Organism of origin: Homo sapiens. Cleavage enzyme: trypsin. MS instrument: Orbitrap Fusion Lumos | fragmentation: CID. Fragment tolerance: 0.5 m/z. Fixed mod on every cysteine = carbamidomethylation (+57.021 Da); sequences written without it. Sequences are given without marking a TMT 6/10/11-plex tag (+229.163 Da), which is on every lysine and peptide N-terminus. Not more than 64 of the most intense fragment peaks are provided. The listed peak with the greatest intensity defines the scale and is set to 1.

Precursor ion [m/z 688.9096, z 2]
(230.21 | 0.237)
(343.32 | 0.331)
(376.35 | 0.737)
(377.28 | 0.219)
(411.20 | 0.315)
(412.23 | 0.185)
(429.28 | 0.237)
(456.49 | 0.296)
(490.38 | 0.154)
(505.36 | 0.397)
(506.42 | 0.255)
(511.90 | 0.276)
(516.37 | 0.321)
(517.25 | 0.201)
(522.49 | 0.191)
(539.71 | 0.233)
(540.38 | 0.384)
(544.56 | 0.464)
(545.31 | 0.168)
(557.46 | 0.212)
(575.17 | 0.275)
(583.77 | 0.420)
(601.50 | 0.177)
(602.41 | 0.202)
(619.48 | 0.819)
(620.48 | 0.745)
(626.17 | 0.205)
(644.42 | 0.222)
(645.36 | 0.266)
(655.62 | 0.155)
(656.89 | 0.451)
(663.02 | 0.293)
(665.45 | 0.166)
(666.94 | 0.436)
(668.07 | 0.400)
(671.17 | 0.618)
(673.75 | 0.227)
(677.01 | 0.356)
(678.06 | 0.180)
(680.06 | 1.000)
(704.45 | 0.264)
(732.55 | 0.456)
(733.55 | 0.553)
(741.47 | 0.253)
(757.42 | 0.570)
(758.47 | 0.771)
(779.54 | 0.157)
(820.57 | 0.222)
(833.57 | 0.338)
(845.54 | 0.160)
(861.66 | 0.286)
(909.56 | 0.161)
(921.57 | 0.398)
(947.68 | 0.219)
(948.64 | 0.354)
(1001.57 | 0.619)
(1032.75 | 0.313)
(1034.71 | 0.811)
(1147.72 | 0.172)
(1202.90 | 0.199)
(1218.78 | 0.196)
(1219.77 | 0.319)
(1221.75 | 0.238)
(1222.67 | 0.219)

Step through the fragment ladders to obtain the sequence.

The 2+ precursor ion, m/z 688.9096, has neutral mass 1375.805 Da.

y series, C-terminal residue first, counted from water plus a proton (19.018):
y 544.56: +525.54 = an unread stretch
y 820.57: +276.01 = perhaps E + F, or E + M(+15.99), or L/I + Y (order unknown)
y 921.57: +101.00 = T
y 1034.71: +113.14 = L/I
From the final y ion to the whole peptide (MH+): 342.10 = L/I with the terminal +229.16

The b ions, taken from the N-terminus, build up from a proton (1.007):
b1 343.32: +342.31 = L/I with the terminal +229.16
b2 456.49: +113.17 = L/I
b3 557.46: +100.97 = T
b4 704.45: +146.99 = F
b5 833.57: +129.12 = E
b7 1032.75: +199.18 = perhaps A + Q (order unknown)
b9 1202.90: +170.15 = perhaps A + V, or G + L/I (order unknown)
Between the last b ion and the whole peptide (MH+ - H2O): 155.90 = R

What the steps support is LLTFE[gap 199.18][gap 170.15]R; they leave the rest open. Mass does not tell L from I, so L stands for either.

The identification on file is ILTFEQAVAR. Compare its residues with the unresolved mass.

The gap of 199.18 is QA, calculated 199.096.
The gap of 170.15 is VA, calculated 170.106.
Peptide mass: 1375.803 Da (calculated).

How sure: secure, 99%
Explained peaks:
b1: 343.32
b2: 456.49
y5: 544.56
b3: 557.46
parent-H2O++: 680.06
b4: 704.45
y7: 820.57
b5: 833.57
y8: 921.57
b7: 1032.75
y9: 1034.71
b9: 1202.90